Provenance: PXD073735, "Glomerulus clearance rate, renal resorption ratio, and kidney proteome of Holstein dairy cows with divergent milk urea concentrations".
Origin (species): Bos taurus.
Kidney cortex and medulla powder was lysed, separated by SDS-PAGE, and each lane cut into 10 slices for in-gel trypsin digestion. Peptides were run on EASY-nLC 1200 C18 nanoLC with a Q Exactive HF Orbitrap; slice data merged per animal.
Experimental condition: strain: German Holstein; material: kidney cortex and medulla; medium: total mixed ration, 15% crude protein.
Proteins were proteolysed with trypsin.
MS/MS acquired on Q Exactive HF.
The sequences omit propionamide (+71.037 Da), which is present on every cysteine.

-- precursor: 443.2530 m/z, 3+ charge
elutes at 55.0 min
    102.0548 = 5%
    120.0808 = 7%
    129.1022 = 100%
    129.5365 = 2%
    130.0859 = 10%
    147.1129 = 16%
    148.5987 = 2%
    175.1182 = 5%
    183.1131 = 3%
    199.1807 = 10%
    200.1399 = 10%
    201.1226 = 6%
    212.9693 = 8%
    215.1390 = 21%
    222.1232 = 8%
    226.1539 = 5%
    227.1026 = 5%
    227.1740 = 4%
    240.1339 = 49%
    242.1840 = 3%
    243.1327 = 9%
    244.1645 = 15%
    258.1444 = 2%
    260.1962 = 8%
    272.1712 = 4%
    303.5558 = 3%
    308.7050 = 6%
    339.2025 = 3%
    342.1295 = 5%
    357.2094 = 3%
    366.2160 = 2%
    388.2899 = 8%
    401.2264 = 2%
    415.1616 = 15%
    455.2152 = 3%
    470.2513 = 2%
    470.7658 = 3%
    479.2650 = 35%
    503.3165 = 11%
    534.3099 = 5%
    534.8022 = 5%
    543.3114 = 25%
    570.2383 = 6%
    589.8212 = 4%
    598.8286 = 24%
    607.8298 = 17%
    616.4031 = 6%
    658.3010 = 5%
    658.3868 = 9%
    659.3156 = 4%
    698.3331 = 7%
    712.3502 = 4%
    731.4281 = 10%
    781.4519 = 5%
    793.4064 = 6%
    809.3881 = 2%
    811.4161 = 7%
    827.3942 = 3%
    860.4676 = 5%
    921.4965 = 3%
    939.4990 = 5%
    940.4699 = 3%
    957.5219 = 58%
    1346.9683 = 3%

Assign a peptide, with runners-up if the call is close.
IEKPEDLDKLK [99%]

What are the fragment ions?
147.1129 [y1]; 260.1962 [y2]; 388.2899 [y3]; 503.3165 [y4]; 616.4031 [y5]; 308.7050 [y5 2+]; 731.4281 [y6]; 366.2160 [y6 2+]; 860.4676 [y7]; 957.5219 [y8]; 479.2650 [y8 2+]; 543.3114 [y9 2+]; 607.8298 [y10 2+]; 243.1327 [b2]; 712.3502 [b6]; 940.4699 [b8]; 129.1022 [y1-H2O]; 130.0859 [y1-NH3]; 242.1840 [y2-H2O]; 357.2094 [y6-H2O 2+]; 939.4990 [y8-H2O]; 534.3099 [y9-H2O 2+]; 534.8022 [y9-NH3 2+]; 598.8286 [y10-H2O 2+]; 215.1390 [a2]; 226.1539 [internal-KP]; 227.1026 [internal-PE]; 240.1339 [internal-EK-H2O]; 258.1444 [internal-EK]; 342.1295 [internal-PED]; 455.2152 [internal-PEDL]; 570.2383 [internal-PEDLD]; 698.3331 [internal-PEDLDK]; 102.0548 [E immonium]

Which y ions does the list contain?
y1, y2, y3, y4, y5, y6, y7, y8, y9 and y10.